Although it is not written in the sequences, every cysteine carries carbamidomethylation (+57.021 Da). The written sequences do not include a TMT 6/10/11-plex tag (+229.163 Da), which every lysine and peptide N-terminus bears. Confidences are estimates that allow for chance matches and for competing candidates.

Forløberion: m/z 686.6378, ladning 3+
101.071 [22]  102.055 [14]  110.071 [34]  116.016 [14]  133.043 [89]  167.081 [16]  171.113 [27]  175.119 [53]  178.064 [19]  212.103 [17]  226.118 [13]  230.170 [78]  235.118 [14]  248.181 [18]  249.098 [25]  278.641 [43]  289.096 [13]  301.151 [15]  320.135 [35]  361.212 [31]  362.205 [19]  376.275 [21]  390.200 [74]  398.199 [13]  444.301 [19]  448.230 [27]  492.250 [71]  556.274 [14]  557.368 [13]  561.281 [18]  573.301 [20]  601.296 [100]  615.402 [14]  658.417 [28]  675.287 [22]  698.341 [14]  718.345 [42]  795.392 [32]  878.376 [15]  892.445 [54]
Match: MMPECQCPPHMTGPR, probability 99%
Molecular formula: C81[13C]4H137N24[15N]O24S5 | Calculated monoisotopic mass: 2056.8976 Da | Precursor mass error: -2.9 ppm | Bonds covered: 9 of 14 | Precursor neutral mass: 2056.892 Da
Labelled peaks:
y1+ 175.119
y5+ 561.281
y6+ 698.341
y7+ 795.392
y7++ 398.199
y8+ 892.445
b1+ 361.212
b2+ 492.250
b4+ 718.345
b5+ 878.376
immonium Q 101.071
immonium E 102.055
immonium H 110.071
immonium C(cam) 133.043
whole tag 230.170

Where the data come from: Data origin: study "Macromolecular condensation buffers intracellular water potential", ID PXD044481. Species sampled: Mus musculus. Sample details: material: primary lung fibroblasts; tmt channels: control, hypoosmotic, hyperosmotic, low temperature, high temperature (duplicates) mixed in one run. The digestion used trypsin. MS instrument: Q Exactive | fragmentation: HCD.